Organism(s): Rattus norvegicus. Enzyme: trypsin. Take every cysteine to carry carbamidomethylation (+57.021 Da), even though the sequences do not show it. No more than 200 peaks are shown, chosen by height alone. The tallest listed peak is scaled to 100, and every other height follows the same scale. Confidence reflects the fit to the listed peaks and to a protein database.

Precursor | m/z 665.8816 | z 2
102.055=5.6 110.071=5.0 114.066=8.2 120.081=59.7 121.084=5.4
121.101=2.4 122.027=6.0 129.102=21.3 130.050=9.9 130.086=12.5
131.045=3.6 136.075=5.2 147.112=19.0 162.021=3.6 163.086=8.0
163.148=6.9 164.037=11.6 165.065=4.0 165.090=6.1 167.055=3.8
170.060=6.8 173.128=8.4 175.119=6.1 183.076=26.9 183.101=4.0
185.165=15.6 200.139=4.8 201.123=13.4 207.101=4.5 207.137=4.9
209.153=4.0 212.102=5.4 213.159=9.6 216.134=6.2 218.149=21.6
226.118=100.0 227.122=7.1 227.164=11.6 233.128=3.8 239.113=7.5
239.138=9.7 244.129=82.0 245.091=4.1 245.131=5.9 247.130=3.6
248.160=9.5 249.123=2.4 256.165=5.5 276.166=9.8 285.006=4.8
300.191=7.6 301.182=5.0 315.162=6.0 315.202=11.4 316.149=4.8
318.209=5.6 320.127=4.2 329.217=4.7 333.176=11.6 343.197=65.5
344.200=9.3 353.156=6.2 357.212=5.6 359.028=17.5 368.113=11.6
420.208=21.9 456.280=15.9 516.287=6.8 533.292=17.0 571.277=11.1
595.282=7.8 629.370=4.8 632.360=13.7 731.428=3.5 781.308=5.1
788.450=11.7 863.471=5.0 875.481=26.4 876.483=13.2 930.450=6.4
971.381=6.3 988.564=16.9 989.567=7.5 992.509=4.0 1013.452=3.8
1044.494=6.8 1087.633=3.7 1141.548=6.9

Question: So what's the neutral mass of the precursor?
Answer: Computed: 1329.749 Da. Method: (m/z − 1.00728) × 2.

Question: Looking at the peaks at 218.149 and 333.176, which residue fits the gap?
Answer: Gap of 115.027 observed, consistent with residue mass 115.027 for aspartate (D).

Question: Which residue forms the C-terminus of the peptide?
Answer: K (lysine).

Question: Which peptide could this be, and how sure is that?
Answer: (carb)-SIVISGVVLSDAK
Posterior probability: 0.90

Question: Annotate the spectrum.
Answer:
y(1)-H2O	129.102
y(1)-NH3	130.086
b(1)	131.045
y(1)	147.112
internal IV-CO	185.165
y(2)-H2O	200.139
y(2)-NH3	201.123
internal IV	213.159
a(2)	216.134
y(2)	218.149
b(2)-H2O	226.118
b(2)-H2O iso1	227.122
b(2)	244.129
b(2) iso1	245.131
internal GVV	256.165
internal VIS	300.191
y(3)-H2O	315.162
a(3)	315.202
y(3)-NH3	316.149
y(3)	333.176
b(3)	343.197
b(3) iso1	344.200
y(7)-H2O++	357.212
y(4)	420.208
b(4)	456.280
y(5)	533.292
y(6)	632.360
y(7)	731.428
y(8)	788.450
y(9)	875.481
y(9) iso1	876.483
y(10)	988.564
y(10) iso1	989.567
y(11)	1087.633

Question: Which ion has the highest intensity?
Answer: m/z 226.118 is b(2)-H2O: the first 2 residues (SI), charge 1+ after loss of water.

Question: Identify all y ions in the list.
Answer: y1, y2, y3, y4, y5, y6, y7, y8, y9, y10 and y11.

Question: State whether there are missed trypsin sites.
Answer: Zero.